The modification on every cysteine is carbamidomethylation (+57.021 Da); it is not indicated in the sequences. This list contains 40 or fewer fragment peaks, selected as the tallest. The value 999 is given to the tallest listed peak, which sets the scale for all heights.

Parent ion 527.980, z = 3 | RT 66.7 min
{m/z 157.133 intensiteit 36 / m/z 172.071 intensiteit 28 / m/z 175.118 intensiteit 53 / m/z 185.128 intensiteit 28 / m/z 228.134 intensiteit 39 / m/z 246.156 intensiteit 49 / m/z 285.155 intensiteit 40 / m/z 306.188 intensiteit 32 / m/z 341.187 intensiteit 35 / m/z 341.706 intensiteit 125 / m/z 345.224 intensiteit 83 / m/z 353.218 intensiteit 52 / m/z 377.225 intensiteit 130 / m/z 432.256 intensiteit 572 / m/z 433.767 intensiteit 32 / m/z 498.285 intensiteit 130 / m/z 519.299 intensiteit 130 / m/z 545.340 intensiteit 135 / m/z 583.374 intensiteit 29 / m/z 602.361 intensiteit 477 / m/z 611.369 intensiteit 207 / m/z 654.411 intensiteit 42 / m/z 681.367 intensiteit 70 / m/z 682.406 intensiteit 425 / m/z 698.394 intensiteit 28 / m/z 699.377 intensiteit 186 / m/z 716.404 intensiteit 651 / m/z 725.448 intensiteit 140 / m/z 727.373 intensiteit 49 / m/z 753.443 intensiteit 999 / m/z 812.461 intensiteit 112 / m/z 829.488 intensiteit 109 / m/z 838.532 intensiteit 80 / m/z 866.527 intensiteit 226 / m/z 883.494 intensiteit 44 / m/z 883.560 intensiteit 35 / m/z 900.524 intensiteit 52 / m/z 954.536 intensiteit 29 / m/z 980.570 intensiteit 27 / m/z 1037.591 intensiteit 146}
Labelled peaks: 175.118 -> y1 +R, 246.156 -> y2 +A, 345.224 -> y3 +V, 432.256 -> y4 +S, 545.340 -> y5 +L, 602.361 -> y6 +G, 716.404 -> y7 +N, 829.488 -> y8 +L, 900.524 -> y9 +A, 498.285 -> b4, 611.369 -> b5 +L, 306.188 -> b5++, 682.406 -> b6 +A, 341.706 -> b6++, 753.443 -> b7 +A, 377.225 -> b7++, 866.527 -> b8 +L, 433.767 -> b8++, 980.570 -> b9 +N, 1037.591 -> b10 +G, 519.299 -> b10++, 698.394 -> y7-H2O, 699.377 -> y7-NH3, 812.461 -> y8-NH3, 883.494 -> y9-NH3, 954.536 -> y10-NH3, 583.374 -> a5, 654.411 -> a6, 725.448 -> a7, 838.532 -> a8, 157.133 -> internal-LA-CO, 172.071 -> internal-NG, 185.128 -> internal-LA, 228.134 -> internal-LN, 285.155 -> internal-LNG
Hits:
* RPLMLAALNGLSVAR | 99%
Modified residues: none
Calculated mass: 1580.9185 Da
Cleavages seen: 11 of 14
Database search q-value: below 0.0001
Protein's organism: Homo sapiens
Neutral mass: 1580.918 Da
Order not shown by the fragments: R1-M4

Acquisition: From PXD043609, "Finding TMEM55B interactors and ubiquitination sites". The sample was taken from Homo sapiens. The study asks how the lysosomal protein TMEM55B coordinates cellular responses to oxidative stress. GFP-tagged TMEM55B (wild type or the PPXY-motif mutant P66A) was immunoprecipitated from U2OS cells treated with or without sodium arsenite, and the interactors and ubiquitination sites of TMEM55B were identified by mass spectrometry. Sample details: strain: U2OS; material: cells; genotype: overexpression of TMEM55B-GFP; extract: GFP immunoprecipitation, gel bands. The proteins were cleaved with trypsin. Spectra from Orbitrap Fusion Lumos, fragmentation method HCD.